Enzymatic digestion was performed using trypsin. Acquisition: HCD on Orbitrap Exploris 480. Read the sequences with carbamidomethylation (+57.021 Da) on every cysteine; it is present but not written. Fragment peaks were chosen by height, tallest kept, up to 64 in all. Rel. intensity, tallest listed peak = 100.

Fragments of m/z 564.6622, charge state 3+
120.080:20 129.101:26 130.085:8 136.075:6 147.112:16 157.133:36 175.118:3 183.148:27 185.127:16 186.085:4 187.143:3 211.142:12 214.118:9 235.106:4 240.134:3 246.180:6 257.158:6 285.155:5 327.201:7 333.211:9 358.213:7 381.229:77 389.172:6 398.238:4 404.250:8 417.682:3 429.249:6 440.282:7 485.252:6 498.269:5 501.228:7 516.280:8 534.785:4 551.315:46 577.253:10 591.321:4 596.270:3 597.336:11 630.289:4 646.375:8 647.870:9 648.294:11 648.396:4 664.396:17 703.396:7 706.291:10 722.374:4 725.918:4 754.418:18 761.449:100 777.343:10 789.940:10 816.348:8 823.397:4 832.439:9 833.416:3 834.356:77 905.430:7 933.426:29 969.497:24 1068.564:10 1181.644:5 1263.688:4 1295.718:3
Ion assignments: 147.112 -> y1 +K, 246.180 -> y2 +V, 703.396 -> y6, 832.439 -> y7 +E, 969.497 -> y8 +H, 485.252 -> y8^2, 1068.564 -> y9 +V, 534.785 -> y9^2, 1181.644 -> y10 +L, 591.321 -> y10^2, 647.870 -> y11^2 +L, 725.918 -> y13^2 +GV, 754.418 -> y14^2 +G, 789.940 -> y15^2 +A, 185.127 -> b2 +LA, 398.238 -> b5 +GGV, 129.101 -> y1-H2O, 130.085 -> y1-NH3, 157.133 -> a2, 186.085 -> AGG internal, 214.118 -> GGV internal, 285.155 -> AGGV internal, 327.201 -> GGVL internal
Sequence: LAGGVLLVHETLDQVK
Match confidence: almost certain, 99%
Mods: none
Molecular formula: C76H130N20O23
Monoisotopic mass: 1690.9618 Da
Bonds covered: 11 of 15
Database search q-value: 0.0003
Precursor neutral mass: 1690.965 Da